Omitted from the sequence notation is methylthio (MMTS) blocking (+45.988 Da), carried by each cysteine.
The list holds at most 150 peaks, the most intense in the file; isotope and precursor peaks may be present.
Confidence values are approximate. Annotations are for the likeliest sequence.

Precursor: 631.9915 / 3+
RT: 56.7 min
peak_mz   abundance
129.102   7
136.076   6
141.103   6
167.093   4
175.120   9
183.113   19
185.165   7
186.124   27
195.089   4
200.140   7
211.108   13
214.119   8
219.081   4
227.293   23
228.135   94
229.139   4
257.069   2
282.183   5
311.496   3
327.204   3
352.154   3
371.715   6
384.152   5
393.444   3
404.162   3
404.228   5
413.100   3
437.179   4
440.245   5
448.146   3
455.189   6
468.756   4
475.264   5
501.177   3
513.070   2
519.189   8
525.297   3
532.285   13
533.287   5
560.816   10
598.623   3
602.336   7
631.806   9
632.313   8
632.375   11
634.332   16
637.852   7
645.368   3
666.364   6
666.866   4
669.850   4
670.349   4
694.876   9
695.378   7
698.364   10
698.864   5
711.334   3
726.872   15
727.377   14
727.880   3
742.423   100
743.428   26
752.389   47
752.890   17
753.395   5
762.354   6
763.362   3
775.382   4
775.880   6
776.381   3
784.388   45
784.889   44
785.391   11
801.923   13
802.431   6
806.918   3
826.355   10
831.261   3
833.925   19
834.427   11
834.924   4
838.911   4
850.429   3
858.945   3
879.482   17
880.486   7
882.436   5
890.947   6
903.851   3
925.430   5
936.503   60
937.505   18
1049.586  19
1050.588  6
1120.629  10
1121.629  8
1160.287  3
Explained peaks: y(1) at 175.120 | y(4) at 404.228 | y(5) at 475.264 | y(6) at 532.285 | y(7) at 645.368 | y(8) at 742.423 | y(8)++ at 371.715 | y(9) at 879.482 | y(9)++ at 440.245 | y(10) at 936.503 | y(10)++ at 468.756 | y(11) at 1049.586 | y(11)++ at 525.297 | y(12) at 1120.629 | y(12)++ at 560.816 | y(13)++ at 634.332 | y(14)++ at 669.850 | y(15)++ at 698.364 | y(16)++ at 726.872 | y(17)++ at 784.388 | y(18)++ at 833.925 | y(19)++ at 890.947 | b(2) at 228.135 | b(3) at 327.204 | y(13)-CH4SO++ at 602.336 | y(14)-CH4SO++ at 637.852 | y(15)-CH4SO++ at 666.364 | y(16)-CH4SO++ at 694.876 | y(17)-CH4SO++ at 752.389 | y(17)-H2O++ at 775.382 | y(17)-NH3++ at 775.880 | y(18)-CH4SO++ at 801.923 | y(19)-CH4SO++ at 858.945 | y(19)-NH3++ at 882.436 | b(2)-NH3 at 211.108 | a(2) at 200.140 | internal-GH-CO at 167.093 | internal-NV-CO at 186.124 | internal-GH at 195.089 | internal-NV at 214.119 | internal-AM(+15.99) at 219.081 | b(2) iso1 at 229.139 | y(6) iso1 at 533.287 | y(15)-CH4SO++ iso1 at 666.866 | y(14)++ iso1 at 670.349 | y(16)-CH4SO++ iso1 at 695.378 | y(15)++ iso1 at 698.864 | y(16)++ iso1 at 727.377 | y(16)++ iso2 at 727.880 | y(8) iso1 at 743.428 | y(17)-CH4SO++ iso1 at 752.890 | y(17)-CH4SO++ iso2 at 753.395 | y(17)-NH3++ iso1 at 776.381 | y(17)++ iso1 at 784.889 | y(17)++ iso2 at 785.391 | y(18)-CH4SO++ iso1 at 802.431 | y(18)++ iso1 at 834.427 | y(18)++ iso2 at 834.924 | y(9) iso1 at 880.486 | y(10) iso1 at 937.505 | y(11) iso1 at 1050.588 | y(12) iso1 at 1121.629
Peptide matches:
#1 INVN(+0.98)GGAM(+15.99)AIGHPLGATGAR - 99%
Formula: C79H132N26O26S
Error: -0.0 ppm
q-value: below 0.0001
From protein: 3-ketoacyl-CoA thiolase 2, peroxisomal (PED1, Q56WD9)
Taxon: Arabidopsis thaliana
Observed mass: 1892.953 Da
Order taken from the database: T17-A19

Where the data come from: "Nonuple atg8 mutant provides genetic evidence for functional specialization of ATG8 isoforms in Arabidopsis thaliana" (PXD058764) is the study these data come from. The sample material stems from Arabidopsis thaliana. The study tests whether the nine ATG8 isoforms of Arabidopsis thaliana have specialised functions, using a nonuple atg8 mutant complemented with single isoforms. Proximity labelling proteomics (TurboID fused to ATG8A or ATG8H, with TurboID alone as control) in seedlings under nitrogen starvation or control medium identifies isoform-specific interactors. Sample conditions: strain: Col-0; material: seedlings, 7-day-old; extract: streptavidin pull-down of biotinylated proteins, on-bead trypsin digest. The protease used was trypsin. Fragment spectra were generated by HCD and measured on Orbitrap Exploris 480.